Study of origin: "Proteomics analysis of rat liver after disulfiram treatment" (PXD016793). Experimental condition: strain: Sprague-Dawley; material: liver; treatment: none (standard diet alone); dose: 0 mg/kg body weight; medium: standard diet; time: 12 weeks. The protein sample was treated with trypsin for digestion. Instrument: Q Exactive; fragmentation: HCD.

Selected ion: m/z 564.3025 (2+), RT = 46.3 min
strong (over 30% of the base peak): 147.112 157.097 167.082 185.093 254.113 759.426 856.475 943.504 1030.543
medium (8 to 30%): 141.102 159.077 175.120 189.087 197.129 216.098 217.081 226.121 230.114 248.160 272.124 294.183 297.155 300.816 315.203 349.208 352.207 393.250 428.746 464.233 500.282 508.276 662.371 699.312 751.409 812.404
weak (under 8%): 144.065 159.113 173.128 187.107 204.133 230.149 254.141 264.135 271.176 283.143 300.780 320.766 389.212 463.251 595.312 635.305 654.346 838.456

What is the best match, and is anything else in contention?
- PSSPPVVDTTK, probability 99%

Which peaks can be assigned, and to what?
147.112 = y1, 248.160 = y2, 349.208 = y3, 464.233 = y4, 662.371 = y6, 759.426 = y7, 856.475 = y8, 428.746 = y8²⁺, 943.504 = y9, 1030.543 = y10, 185.093 = b2, 272.124 = b3, 230.149 = y2-H2O, 838.456 = y8-H2O, 463.251 = y9-H2O²⁺, 167.082 = b2-H2O, 254.113 = b3-H2O, 157.097 = a2, 189.087 = int(DT-CO), 197.129 = int(PV), 217.081 = int(DT), 294.183 = int(PPV), 393.250 = int(PPVV), 508.276 = int(PPVVD)